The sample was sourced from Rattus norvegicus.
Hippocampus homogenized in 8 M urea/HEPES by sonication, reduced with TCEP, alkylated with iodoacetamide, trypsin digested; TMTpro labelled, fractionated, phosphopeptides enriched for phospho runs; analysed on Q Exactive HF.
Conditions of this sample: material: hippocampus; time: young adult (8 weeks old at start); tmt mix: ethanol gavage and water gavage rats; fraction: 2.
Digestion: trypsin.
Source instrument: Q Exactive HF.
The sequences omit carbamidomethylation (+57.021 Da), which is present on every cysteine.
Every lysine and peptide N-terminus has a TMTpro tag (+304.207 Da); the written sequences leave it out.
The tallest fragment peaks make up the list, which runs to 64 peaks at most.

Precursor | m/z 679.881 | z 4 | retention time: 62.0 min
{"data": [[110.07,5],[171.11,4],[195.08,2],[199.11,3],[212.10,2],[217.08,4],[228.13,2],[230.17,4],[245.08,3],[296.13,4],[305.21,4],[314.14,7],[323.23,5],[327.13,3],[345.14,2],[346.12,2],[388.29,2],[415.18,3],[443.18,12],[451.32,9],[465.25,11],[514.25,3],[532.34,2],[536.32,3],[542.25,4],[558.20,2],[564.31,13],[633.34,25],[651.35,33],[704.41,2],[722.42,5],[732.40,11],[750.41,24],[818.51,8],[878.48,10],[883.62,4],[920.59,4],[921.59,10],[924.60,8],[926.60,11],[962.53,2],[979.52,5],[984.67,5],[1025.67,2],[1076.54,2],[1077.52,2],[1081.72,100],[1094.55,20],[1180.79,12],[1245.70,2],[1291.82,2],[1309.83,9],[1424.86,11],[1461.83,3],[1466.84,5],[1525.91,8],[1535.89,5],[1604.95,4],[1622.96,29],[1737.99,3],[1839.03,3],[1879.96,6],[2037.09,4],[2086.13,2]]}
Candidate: CVSVQTDPTDEVPTKK
Reliability: 99%
Not ruled out: none
PTMs: only the fixed ones | Formula: C99[13C]21H201N23[15N]6O38S | Intensity explained: 81% | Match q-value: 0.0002 | Observed mass: 2715.495 Da | Residues whose order the peaks leave open: none
Peak labels: 171.11 -> PT-28 internal, 199.11 -> PT internal, 217.08 -> TD internal, 228.13 -> VQ internal, 245.08 -> DE internal, 296.13 -> TDP-18 internal, 305.21 -> tag ion, 314.14 -> TDP internal, 327.13 -> QTD-18 internal, 345.14 -> QTD internal, 346.12 -> TDE internal, 415.18 -> TDPT internal, 443.18 -> PTDE internal, 451.32 -> y1, 465.25 -> b1, 536.32 -> a2, 542.25 -> PTDEV internal, 564.31 -> b2, 633.34 -> b3-18, 651.35 -> b3, 722.42 -> a4, 732.40 -> b4-18, 750.41 -> b4, 878.48 -> b5, 883.62 -> y2, 979.52 -> b6, 984.67 -> y3, 1076.54 -> b7-18, 1077.52 -> b7-17, 1081.72 -> y4, 1094.55 -> b7, 1180.79 -> y5, 1291.82 -> y6-18, 1309.83 -> y6, 1424.86 -> y7, 1525.91 -> y8, 1604.95 -> y9-18, 1622.96 -> y9, 1737.99 -> y10, 1839.03 -> y11